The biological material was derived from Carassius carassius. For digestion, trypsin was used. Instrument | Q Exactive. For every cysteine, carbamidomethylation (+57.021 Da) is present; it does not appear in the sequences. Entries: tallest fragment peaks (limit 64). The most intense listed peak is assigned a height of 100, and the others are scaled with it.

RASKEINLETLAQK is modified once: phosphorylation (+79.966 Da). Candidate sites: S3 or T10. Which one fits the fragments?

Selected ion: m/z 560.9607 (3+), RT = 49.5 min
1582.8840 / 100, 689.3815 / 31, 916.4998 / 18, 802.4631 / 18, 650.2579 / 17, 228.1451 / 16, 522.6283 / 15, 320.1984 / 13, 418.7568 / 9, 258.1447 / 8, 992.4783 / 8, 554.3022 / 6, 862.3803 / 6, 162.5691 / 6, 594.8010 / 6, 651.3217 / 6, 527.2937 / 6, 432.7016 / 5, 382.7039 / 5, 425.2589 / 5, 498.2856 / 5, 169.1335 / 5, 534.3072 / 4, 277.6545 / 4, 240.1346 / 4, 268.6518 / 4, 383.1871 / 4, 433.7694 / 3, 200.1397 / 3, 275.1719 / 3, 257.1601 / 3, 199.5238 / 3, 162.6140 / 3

Modified at S3: RAS[+79.9663]KEINLETLAQK. The evidence from y6 at 689.3815, y7 at 802.4631 and y8 at 916.4998 fits S3 and not T10.

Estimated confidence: 99%
Assignments:
275.1719 → y2
689.3815 → y6
802.4631 → y7
916.4998 → y8
228.1451 → b2
383.1871 → b6^2
992.4783 → b8
257.1601 → y2-H2O
258.1447 → y2-NH3
425.2589 → b4-H3PO4
554.3022 → b5-H3PO4
277.6545 → b5-H3PO4^2
862.3803 → b7-NH3